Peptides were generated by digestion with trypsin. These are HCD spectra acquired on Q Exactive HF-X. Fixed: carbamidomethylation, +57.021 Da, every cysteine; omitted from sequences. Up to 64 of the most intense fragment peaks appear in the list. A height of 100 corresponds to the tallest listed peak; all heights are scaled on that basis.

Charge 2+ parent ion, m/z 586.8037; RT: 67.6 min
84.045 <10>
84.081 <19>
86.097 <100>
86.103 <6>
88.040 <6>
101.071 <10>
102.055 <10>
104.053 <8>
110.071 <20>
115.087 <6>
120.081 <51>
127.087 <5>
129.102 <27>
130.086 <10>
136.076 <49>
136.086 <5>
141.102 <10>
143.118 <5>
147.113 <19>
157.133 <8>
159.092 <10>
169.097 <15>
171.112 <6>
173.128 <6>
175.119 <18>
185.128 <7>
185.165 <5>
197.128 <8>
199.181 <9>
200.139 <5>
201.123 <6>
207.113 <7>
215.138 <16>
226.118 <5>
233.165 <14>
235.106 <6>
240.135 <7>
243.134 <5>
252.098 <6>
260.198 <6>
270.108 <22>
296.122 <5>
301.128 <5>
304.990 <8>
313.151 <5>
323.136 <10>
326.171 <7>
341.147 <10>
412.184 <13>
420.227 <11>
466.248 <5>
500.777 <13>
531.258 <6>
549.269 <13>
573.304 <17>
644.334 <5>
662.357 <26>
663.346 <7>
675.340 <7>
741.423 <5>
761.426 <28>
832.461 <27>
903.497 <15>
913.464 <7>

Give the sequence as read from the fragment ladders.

Precursor m/z 586.8037 at 2+ works out to 1171.593 Da neutral mass.

y fragments, read from the C-terminus, starting with one water and one proton (19.018):
y1 147.113: +128.095 = K
y2 260.198: +113.085 = L/I
y3 420.227: +160.029 = C(+57.02)
y4 549.269: +129.042 = E
y5 662.357: +113.088 = L/I
y6 761.426: +99.069 = V
y7 832.461: +71.035 = A
y8 903.497: +71.036 = A
Taking the last y ion from MH+ leaves 269.10 = an unresolved gap

b series from the N-terminal end, starting value H+ (1.007):
b? 270.108: +269.101 = an unresolved gap
b? 341.147: +71.039 = A
b? 412.184: +71.037 = A

That gives {269.101}AAVLECLK; these steps do not settle the rest. Leu and Ile weigh the same, so both are written L.

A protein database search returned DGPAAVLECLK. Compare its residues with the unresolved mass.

269.101 Da is DGP, whose residues add up to 269.101.
The peptide's calculated mass is 1171.591 Da.

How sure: 99%
Assigned peaks: 147.113: y_1, 260.198: y_2, 420.227: y_3, 549.269: y_4, 662.357: y_5, 761.426: y_6, 832.461: y_7, 903.497: y_8, 500.777: y_9(2+), 270.108: b_3, 341.147: b_4, 412.184: b_5, 129.102: y_1-H2O, 130.086: y_1-NH3, 531.258: y_4-H2O, 644.334: y_5-H2O, 252.098: b_3-H2O, 323.136: b_4-H2O, 88.040: a_1, 313.151: a_4, 141.102: int PA-CO, 143.118: int AV-CO, 169.097: int PA, 171.112: int AV, 215.138: int LE-CO, 226.118: int GPA, 240.135: int PAA, 243.134: int LE, 84.045: immonium E-H2O, 84.081: immonium K-NH3, 86.097: immonium L/I, 102.055: immonium E